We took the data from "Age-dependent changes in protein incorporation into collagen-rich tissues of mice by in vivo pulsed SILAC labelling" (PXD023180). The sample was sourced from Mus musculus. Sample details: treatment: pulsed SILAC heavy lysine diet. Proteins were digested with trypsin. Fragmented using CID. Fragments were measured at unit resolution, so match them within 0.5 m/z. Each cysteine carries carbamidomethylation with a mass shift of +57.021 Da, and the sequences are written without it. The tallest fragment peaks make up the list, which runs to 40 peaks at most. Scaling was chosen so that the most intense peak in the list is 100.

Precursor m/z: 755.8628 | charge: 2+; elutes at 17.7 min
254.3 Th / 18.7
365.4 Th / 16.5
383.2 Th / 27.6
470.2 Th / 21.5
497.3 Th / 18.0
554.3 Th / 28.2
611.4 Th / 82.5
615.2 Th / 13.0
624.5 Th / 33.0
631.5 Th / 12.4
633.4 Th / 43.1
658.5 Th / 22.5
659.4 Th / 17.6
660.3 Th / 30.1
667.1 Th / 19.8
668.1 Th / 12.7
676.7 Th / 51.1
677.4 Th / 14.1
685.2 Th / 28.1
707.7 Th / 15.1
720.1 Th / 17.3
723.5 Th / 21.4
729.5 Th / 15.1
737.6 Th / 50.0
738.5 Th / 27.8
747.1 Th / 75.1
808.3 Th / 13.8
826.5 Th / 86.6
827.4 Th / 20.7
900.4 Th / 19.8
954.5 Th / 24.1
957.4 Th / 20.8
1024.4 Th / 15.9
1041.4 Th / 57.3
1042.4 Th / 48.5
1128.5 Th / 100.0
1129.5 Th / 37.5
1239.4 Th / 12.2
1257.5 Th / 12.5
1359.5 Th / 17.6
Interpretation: ASSHSSQSQGGGSVTK[Label:13C(6)] (near certain)
Formula: C52[13C]6H97N21O26; Mass error: -0.3 ppm; Bonds covered: 10 of 15; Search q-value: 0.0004; Protein: Prelamin-A/C (Lmna, P48678)
Assigned peaks:
254.3 Th / 18.7 = y2
365.4 Th / 16.5 = ?
383.2 Th / 27.6 = b4
470.2 Th / 21.5 = b5
497.3 Th / 18.0 = y5
554.3 Th / 28.2 = y6
611.4 Th / 82.5 = y7
615.2 Th / 13.0 = ?
624.5 Th / 33.0 = y13-H2O++
631.5 Th / 12.4 = ?
633.4 Th / 43.1 = y13++
658.5 Th / 22.5 = ?
659.4 Th / 17.6 = ?
660.3 Th / 30.1 = ?
667.1 Th / 19.8 = ?
668.1 Th / 12.7 = ?
676.7 Th / 51.1 = y14++
677.4 Th / 14.1 = ?
685.2 Th / 28.1 = b7
707.7 Th / 15.1 = ?
720.1 Th / 17.3 = ?
723.5 Th / 21.4 = ?
729.5 Th / 15.1 = ?
737.6 Th / 50.0 = ?
738.5 Th / 27.8 = ?
747.1 Th / 75.1 = parent-H2O++
808.3 Th / 13.8 = y9-H2O
826.5 Th / 86.6 = y9
827.4 Th / 20.7 = y9 13C
900.4 Th / 19.8 = b9
954.5 Th / 24.1 = y10
957.4 Th / 20.8 = b10
1024.4 Th / 15.9 = y11-NH3
1041.4 Th / 57.3 = y11
1042.4 Th / 48.5 = ?
1128.5 Th / 100.0 = y12
1129.5 Th / 37.5 = y12 13C
1239.4 Th / 12.2 = ?
1257.5 Th / 12.5 = b14
1359.5 Th / 17.6 = ?